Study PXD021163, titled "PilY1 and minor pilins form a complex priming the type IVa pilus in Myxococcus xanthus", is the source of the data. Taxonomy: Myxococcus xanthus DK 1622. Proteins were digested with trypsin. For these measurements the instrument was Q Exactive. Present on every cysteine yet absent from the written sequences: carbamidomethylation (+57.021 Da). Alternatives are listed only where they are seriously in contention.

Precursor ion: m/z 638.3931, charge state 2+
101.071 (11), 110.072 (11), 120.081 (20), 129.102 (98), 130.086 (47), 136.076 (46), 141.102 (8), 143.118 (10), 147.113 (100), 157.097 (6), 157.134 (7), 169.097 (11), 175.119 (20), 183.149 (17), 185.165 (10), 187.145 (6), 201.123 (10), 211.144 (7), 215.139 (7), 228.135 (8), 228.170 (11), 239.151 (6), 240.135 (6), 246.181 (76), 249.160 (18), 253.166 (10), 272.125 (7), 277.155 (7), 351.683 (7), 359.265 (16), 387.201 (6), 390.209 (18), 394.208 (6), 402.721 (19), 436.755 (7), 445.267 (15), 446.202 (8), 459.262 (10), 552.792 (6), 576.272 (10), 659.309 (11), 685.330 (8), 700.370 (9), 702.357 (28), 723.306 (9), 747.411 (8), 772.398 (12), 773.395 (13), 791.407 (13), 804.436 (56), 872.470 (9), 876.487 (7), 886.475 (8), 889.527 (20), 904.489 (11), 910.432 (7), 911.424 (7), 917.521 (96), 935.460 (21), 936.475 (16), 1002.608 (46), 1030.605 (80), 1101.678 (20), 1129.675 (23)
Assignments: [(129.102, "y1-H2O"), (130.086, "y1-NH3"), (136.076, "immonium Y"), (147.113, "y1"), (228.135, "internal IN"), (228.170, "y2-H2O"), (246.181, "y2"), (249.160, "internal YI-CO"), (253.166, "b2-NH3"), (277.155, "internal YI"), (359.265, "y3"), (394.208, "b7-NH3(2+)"), (402.721, "b7(2+)"), (459.262, "b8(2+)"), (747.411, "b6"), (804.436, "b7"), (889.527, "a8"), (917.521, "b8"), (1002.608, "a9"), (1030.605, "b9"), (1101.678, "a10"), (1129.675, "b10")]
Peptide matches:
  LRSYINGLIVK: 99%
Modified residues: none
Theoretical neutral mass: 1274.7711 Da
Precursor error: +0.5 ppm
Share of listed intensity explained: 65%
Cleavages seen: 5 of 10
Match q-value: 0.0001
Observed mass: 1274.772 Da
Order not shown by the fragments: L1-N6